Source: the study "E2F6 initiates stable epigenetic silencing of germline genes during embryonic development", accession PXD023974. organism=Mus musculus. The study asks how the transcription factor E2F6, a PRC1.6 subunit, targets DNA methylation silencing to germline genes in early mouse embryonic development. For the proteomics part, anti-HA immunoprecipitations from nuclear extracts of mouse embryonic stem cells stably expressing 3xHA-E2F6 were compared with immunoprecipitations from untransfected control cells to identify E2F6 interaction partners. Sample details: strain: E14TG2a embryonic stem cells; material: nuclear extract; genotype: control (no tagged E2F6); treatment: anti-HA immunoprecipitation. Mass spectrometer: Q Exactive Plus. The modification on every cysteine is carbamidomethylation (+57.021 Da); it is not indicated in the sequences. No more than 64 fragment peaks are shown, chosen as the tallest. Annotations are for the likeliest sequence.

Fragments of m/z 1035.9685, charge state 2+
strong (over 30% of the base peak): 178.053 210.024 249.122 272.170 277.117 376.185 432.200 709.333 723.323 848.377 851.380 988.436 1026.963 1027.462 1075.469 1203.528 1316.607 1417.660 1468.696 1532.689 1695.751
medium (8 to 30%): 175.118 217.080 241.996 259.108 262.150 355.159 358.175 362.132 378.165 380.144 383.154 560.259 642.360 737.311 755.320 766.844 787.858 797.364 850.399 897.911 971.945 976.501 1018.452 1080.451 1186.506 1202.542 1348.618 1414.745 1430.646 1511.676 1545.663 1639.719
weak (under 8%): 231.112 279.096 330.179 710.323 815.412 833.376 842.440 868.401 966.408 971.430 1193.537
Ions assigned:
y1 +R	175.118
y2 +P	272.170
y3 +C	432.200
y4 +Q	560.259
y5 +Y	723.323
y6 +Q	851.380
y7 +H	988.436
y8 +S	1075.469
y9 +Q	1203.528
y10 +I	1316.607
y11 +T	1417.660
y11++	709.333
y12 +D	1532.689
y12++	766.844
y13 +Y	1695.751
y13++	848.377
y14++ +V	897.911
b2 +EF	277.117
b3 +V	376.185
b6 +YDT	755.320
b7 +I	868.401
b11	1348.618
b12 +Y	1511.676
b13 +Q	1639.719
y9-NH3	1186.506
b2-H2O	259.108
b3-H2O	358.175
b6-H2O	737.311
b7-H2O	850.399
b10-H2O	1202.542
a2	249.122
prec-H2O++	1026.963
prec-NH3++	1027.462
int(DT)	217.080
int(YD)	279.096
int(YDT-H2O)	362.132
int(VYD)	378.165
int(YDT)	380.144
Proposed peptides:
1) EFVYDTIQSHQYQCPR (prob. 99%)
Mods: only the fixed ones | Molecular formula: C91H131N25O29S | Monoisotopic mass: 2069.9265 Da | Error: -2.0 ppm | Explained intensity: 70% | Bond coverage: 14 of 15 | Source protein: TNF receptor-associated factor 4 (Traf4, Q61382) | Protein's organism: Mus musculus | Neutral mass: 2069.922 Da | Order taken from the database: E1-F2